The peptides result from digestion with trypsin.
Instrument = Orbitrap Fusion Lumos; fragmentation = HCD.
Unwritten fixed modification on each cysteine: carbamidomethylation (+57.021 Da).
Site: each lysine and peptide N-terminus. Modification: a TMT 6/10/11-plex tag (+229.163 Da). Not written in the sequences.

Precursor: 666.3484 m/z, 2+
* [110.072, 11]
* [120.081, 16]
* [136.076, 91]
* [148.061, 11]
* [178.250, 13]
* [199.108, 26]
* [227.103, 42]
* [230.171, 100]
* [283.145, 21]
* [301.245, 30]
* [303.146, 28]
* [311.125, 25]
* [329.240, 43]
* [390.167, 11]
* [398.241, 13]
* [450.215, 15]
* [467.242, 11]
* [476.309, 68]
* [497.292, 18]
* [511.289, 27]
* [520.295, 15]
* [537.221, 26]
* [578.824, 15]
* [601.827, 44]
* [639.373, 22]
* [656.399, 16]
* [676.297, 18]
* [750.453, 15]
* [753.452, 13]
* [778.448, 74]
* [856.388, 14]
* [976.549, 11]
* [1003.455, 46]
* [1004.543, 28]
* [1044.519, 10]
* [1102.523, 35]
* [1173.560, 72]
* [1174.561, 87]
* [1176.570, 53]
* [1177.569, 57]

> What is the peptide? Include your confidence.
VFYRPEYE (0.99)

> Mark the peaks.
148.061 (y(1)+) | 311.125 (y(2)+) | 537.221 (y(4)+) | 856.388 (y(6)+) | 1003.455 (y(7)+) | 329.240 (b(1)+) | 476.309 (b(2)+) | 639.373 (b(3)+) | 398.241 (b(4)++) | 511.289 (b(6)++) | 676.297 (y(5)-NH3+) | 778.448 (b(4)-NH3+) | 1004.543 (b(6)-NH3+) | 301.245 (a(1)+) | 199.108 (int PE-CO) | 227.103 (int PE) | 390.167 (int PEY) | 467.242 (int FYR) | 120.081 (imm F) | 136.076 (imm Y) | 230.171 (tag ion)

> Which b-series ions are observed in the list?
b1, b2, b3, b4 and b6.

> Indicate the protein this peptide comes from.
DNA binding domain protein, excisionase family (Dhaf_2009, B8FRD1), residues 250 to 257.

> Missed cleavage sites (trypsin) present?
None.